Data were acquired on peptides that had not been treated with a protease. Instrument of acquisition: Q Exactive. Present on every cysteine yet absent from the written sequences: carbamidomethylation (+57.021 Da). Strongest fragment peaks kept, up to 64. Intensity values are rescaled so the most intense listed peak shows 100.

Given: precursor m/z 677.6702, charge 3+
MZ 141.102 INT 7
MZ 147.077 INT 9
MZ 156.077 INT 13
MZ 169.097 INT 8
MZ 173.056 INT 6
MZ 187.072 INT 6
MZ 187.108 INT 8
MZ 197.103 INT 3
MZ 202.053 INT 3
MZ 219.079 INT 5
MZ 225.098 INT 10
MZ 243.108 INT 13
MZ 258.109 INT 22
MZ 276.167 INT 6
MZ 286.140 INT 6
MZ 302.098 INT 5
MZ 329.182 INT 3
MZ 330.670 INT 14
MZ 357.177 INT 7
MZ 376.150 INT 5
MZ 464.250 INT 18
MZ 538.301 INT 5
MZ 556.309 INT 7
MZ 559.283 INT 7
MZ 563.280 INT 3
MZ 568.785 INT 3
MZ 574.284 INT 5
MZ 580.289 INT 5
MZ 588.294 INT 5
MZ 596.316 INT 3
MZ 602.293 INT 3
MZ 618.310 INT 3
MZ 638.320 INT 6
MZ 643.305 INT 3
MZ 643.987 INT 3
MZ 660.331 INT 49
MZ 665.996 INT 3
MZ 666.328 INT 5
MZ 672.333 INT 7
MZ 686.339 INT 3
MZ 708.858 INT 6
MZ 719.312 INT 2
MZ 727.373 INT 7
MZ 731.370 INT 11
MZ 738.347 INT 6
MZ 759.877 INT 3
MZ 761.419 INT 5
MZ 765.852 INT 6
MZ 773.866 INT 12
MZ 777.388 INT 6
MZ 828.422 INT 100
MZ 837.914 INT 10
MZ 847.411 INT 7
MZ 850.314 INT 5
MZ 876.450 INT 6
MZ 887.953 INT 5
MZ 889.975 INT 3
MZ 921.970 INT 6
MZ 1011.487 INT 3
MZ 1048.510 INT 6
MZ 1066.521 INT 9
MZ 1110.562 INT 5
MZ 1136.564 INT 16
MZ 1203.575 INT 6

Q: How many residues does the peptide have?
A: 19 residues long.

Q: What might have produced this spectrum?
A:
* AGEVKAFFESHPAPSAERT (0.99)

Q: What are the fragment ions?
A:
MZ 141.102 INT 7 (int. PA-CO)
MZ 147.077 INT 9 (?)
MZ 156.077 INT 13 (?)
MZ 169.097 INT 8 (int. PA)
MZ 173.056 INT 6 (?)
MZ 187.072 INT 6 (int. GE)
MZ 187.108 INT 8 (?)
MZ 197.103 INT 3 (int. SH-CO)
MZ 202.053 INT 3 (?)
MZ 219.079 INT 5 (?)
MZ 225.098 INT 10 (int. SH)
MZ 243.108 INT 13 (?)
MZ 258.109 INT 22 (b3)
MZ 276.167 INT 6 (y2)
MZ 286.140 INT 6 (int. GEV)
MZ 302.098 INT 5 (?)
MZ 329.182 INT 3 (a4)
MZ 330.670 INT 14 (y6++)
MZ 357.177 INT 7 (b4)
MZ 376.150 INT 5 (?)
MZ 464.250 INT 18 (?)
MZ 538.301 INT 5 (b6-H2O)
MZ 556.309 INT 7 (b6)
MZ 559.283 INT 7 (?)
MZ 563.280 INT 3 (y5)
MZ 568.785 INT 3 (?)
MZ 574.284 INT 5 (?)
MZ 580.289 INT 5 (?)
MZ 588.294 INT 5 (?)
MZ 596.316 INT 3 (?)
MZ 602.293 INT 3 (b11++)
MZ 618.310 INT 3 (?)
MZ 638.320 INT 6 (?)
MZ 643.305 INT 3 (y6-NH3)
MZ 643.987 INT 3 (?)
MZ 660.331 INT 49 (y6)
MZ 665.996 INT 3 (?)
MZ 666.328 INT 5 (?)
MZ 672.333 INT 7 (?)
MZ 686.339 INT 3 (b13++)
MZ 708.858 INT 6 (?)
MZ 719.312 INT 2 (?)
MZ 727.373 INT 7 (?)
MZ 731.370 INT 11 (y7)
MZ 738.347 INT 6 (y13++)
MZ 759.877 INT 3 (?)
MZ 761.419 INT 5 (?)
MZ 765.852 INT 6 (?)
MZ 773.866 INT 12 (y14++)
MZ 777.388 INT 6 (?)
MZ 828.422 INT 100 (y8)
MZ 837.914 INT 10 (y15++)
MZ 847.411 INT 7 (?)
MZ 850.314 INT 5 (?)
MZ 876.450 INT 6 (?)
MZ 887.953 INT 5 (?)
MZ 889.975 INT 3 (?)
MZ 921.970 INT 6 (?)
MZ 1011.487 INT 3 (?)
MZ 1048.510 INT 6 (b10-H2O)
MZ 1066.521 INT 9 (b10)
MZ 1110.562 INT 5 (?)
MZ 1136.564 INT 16 (?)
MZ 1203.575 INT 6 (b11)